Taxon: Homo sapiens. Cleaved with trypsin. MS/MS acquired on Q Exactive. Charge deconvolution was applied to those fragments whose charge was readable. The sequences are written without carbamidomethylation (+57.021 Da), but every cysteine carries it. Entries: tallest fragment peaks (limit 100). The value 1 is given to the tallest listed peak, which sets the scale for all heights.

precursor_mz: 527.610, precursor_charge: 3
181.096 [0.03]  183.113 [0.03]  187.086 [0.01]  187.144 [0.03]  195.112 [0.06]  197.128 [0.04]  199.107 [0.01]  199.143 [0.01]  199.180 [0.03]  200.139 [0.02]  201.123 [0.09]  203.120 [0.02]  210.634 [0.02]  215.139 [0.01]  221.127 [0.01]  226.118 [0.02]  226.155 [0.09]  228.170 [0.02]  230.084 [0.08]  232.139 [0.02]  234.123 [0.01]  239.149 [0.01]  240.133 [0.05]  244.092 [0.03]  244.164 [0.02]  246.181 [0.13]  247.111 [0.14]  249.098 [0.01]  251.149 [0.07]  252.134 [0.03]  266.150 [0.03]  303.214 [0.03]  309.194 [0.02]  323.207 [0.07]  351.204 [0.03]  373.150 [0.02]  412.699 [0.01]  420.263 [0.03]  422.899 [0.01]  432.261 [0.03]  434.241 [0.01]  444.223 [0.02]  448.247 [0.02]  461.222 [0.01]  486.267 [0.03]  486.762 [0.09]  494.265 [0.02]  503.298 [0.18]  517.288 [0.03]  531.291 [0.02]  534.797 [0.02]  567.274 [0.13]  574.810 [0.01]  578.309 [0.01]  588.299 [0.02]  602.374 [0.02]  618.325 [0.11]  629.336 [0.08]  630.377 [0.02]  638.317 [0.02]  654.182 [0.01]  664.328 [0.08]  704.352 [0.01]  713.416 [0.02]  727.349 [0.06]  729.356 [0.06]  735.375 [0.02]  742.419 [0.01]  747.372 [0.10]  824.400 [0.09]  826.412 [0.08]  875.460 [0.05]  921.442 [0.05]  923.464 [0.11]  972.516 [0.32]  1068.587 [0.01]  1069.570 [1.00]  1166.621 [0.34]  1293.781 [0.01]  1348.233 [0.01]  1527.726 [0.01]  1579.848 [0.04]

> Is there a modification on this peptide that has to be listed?
Yes, the peptide is modified: oxidation on M2 and deamidation on N10.

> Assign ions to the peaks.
{"246.181": "y2", "432.261": "y3", "503.298": "y4", "618.325": "y5", "747.372": "y6", "875.460": "y7", "972.516": "y8", "486.762": "y8++", "1069.570": "y9", "1166.621": "y10", "247.111": "b2", "228.170": "y2-H2O", "486.267": "y4-NH3", "729.356": "y6-H2O", "574.810": "y10-H2O++", "183.113": "b2-CH4SO", "351.204": "b4-CH4SO", "195.112": "PP internal", "226.155": "PK internal", "266.150": "PAP internal", "323.207": "PPK internal", "373.150": "N(deam)AW internal", "420.263": "PPPK internal", "567.274": "PPKEN(deam) internal", "638.317": "PPKEN(deam)A internal", "664.328": "PPPKEN(deam) internal"}

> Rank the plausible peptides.
VM(ox)PAPPPKEN(deam)AWVK
Probability correct: 0.99

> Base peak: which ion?
m/z 1069.570, ion y9, the last 9 residues (PPKENAWVK), charge 1+.